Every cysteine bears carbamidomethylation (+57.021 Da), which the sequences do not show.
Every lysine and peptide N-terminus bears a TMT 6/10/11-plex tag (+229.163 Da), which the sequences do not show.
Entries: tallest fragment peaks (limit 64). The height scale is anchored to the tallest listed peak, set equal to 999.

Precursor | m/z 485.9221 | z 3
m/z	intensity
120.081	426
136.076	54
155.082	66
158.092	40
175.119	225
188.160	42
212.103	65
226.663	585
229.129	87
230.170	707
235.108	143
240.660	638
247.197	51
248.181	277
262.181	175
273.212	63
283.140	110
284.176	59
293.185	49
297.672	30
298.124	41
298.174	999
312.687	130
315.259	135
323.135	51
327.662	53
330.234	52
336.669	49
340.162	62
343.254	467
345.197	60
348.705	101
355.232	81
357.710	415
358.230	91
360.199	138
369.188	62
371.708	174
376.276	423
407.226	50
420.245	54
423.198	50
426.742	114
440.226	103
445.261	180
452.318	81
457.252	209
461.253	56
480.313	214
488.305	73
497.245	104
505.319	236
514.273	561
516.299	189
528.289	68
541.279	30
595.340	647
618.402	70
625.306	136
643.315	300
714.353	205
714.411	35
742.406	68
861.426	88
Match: LHDFAEGPGQR (99%)
Modifications: only the fixed ones | Precursor mass error: -1.7 ppm | Explained intensity: 63% | Protein match: Dedicator of cytokinesis protein 6 (DOCK6, Q96HP0) | Position in protein: 1179-1189 | Species: Homo sapiens
Labelled peaks:
175.119 y1 +R
360.199 y3 +GQ
457.252 y4 +P
229.129 y4²⁺
514.273 y5 +G
643.315 y6 +E
714.353 y7 +A
861.426 y8 +F
343.254 b1 +L
480.313 b2 +H
240.660 b2²⁺
595.340 b3 +D
298.174 b3²⁺
742.406 b4 +F
371.708 b4²⁺
407.226 b5²⁺ +A
158.092 y1-NH3
440.226 y4-NH3
497.245 y5-NH3
625.306 y6-H2O
315.259 a1
452.318 a2
714.411 a4
155.082 int(GP)
212.103 int(GPG)
283.140 int(PGQ)
340.162 int(GPGQ)
120.081 imm(F)
230.170 cleaved tag

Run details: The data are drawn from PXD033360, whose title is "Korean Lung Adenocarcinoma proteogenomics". Biological source: Homo sapiens. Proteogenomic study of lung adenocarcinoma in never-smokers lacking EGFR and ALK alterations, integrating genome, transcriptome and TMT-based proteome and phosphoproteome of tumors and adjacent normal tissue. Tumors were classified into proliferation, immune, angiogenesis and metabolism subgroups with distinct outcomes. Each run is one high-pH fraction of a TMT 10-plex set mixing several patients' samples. Recorded for this sample: material: lung tissue; clinical group: never-smoker lung adenocarcinoma without EGFR or ALK alteration; extract: tryptic peptides, high-pH reversed-phase fraction, global proteome; fraction: 12. The peptides come from proteins digested with trypsin. The measurements used Q Exactive as the mass spectrometer and HCD for fragmentation.